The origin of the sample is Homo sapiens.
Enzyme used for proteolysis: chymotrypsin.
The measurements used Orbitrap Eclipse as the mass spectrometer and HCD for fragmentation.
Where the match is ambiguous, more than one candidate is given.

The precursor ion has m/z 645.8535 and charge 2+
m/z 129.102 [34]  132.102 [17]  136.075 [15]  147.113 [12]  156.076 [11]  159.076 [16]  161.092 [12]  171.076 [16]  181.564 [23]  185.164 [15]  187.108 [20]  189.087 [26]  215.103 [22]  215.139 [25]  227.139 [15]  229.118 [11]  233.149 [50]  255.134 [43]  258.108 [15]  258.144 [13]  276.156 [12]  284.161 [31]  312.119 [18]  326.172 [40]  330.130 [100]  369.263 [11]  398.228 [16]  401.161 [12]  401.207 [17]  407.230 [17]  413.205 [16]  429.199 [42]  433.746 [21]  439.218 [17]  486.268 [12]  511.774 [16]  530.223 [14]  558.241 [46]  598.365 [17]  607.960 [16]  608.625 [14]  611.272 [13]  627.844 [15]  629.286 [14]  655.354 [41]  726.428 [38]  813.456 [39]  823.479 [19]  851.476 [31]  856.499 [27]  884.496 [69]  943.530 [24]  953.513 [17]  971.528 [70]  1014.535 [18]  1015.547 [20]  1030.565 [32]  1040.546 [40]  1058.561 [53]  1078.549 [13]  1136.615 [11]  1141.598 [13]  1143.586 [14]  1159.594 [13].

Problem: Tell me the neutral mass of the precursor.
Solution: 1289.692 Da, from (m/z − 1.00728) × 2.

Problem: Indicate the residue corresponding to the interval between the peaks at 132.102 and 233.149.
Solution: With a residue mass of 101.048, threonine (T) matches the gap of 101.047.

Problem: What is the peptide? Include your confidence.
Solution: IVRQTQSASSTL
Estimated probability: 99%

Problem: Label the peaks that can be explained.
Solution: 971.528 is b9, 884.496 is b8, 1058.561 is b10, 233.149 is y2, 1040.546 is b10-H2O, 813.456 is b7, 726.428 is b6, 1030.565 is a10, 856.499 is a8, 215.139 is y2-H2O, 943.530 is a9, 433.746 is b8-H2O++, 407.230 is b7++, 598.365 is b5, 953.513 is b9-H2O, 132.102 is y1, 398.228 is b7-H2O++, 185.164 is a2, 1141.598 is b11-H2O, 1159.594 is b11, 1078.549 is y10, 486.268 is b9++, 369.263 is b3